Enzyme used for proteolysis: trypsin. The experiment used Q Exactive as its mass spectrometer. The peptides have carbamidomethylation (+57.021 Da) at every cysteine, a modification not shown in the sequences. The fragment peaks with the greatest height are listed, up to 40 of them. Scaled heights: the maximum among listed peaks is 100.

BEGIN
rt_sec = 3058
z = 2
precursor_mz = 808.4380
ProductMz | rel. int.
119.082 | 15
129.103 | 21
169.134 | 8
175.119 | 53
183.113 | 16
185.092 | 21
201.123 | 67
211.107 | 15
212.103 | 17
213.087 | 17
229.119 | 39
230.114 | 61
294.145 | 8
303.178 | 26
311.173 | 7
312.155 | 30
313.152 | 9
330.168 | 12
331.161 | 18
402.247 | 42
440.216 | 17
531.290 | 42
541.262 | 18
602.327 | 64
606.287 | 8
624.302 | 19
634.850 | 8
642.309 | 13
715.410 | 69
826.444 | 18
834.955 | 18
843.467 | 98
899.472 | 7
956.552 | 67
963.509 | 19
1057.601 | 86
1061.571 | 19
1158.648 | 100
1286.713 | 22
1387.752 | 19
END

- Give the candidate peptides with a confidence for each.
  EVTQTTLQLAEVQR, firm, 99%

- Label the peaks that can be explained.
  175.12 y1, 201.12 a2, 211.11 b2-H2O, 212.10 int TQ-H2O, 229.12 b2, 230.11 int TQ, 303.18 y2, 312.16 b3-H2O, 313.15 int TQT-H2O, 330.17 b3, 331.16 int TQT, 402.25 y3, 440.22 b4-H2O, 531.29 y4, 541.26 b5-H2O, 602.33 y5, 634.85 y11-H2O 2+, 642.31 b6-H2O, 715.41 y6, 826.44 y7-NH3, 843.47 y7, 956.55 y8, 1057.60 y9, 1158.65 y10, 1286.71 y11, 1387.75 y12

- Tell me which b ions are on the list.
  b2 and b3.

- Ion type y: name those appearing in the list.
  y1, y2, y3, y4, y5, y6, y7, y8, y9, y10, y11 and y12.

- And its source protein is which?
  TonB family protein (MXAN_0856, Q1DE06), residues 240 to 253.